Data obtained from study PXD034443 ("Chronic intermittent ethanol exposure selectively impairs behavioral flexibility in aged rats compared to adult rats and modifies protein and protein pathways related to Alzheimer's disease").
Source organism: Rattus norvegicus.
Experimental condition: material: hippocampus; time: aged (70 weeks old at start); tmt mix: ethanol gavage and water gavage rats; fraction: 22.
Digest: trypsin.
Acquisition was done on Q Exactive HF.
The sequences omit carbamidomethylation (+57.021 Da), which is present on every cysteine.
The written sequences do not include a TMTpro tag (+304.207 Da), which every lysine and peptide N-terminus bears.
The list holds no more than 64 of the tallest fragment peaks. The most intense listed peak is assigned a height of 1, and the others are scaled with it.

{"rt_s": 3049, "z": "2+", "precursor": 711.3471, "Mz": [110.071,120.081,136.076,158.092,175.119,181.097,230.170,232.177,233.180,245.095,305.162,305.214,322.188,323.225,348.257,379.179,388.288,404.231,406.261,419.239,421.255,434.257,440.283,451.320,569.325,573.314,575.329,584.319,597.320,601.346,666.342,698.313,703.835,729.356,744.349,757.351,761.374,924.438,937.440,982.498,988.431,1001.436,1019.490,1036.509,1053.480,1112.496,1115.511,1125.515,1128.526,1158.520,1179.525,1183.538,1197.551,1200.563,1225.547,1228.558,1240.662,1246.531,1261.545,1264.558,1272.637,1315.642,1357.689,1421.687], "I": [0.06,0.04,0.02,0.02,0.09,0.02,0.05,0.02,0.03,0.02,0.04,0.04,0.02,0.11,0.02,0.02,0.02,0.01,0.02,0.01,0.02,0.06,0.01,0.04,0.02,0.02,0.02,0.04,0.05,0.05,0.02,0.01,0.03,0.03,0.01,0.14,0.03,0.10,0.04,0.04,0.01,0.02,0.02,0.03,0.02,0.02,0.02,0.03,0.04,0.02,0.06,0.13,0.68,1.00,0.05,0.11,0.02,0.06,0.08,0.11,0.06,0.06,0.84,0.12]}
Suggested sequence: EYCPM(+15.99)VFR, 90%
Modifications: oxidation on M5
Monoisotopic mass: 1420.6804 Da
Precursor error: -0.5 ppm
Intensity explained: 20%
Bond coverage: 6 of 7
Neutral mass: 1420.680 Da
Stretches of unproven order: P4-M5
Ions assigned: imm F at 120.081, imm Y at 136.076, y1-NH3 at 158.092, y1 at 175.119, y2-NH3 at 305.162, tag ion at 305.214, y2 at 322.188, y3-NH3 at 404.231, a1 at 406.261, y3 at 421.255, b1 at 434.257, a2 at 569.325, b2 at 597.320, y5-CH4SO at 601.346, a3 at 729.356, b3 at 757.351, y6-CH4SO at 761.374, y7-CH4SO at 924.438, b5-CH4SO at 937.440, y7 at 988.431, b5 at 1001.436, b6-CH4SO at 1036.509, parent at 1421.687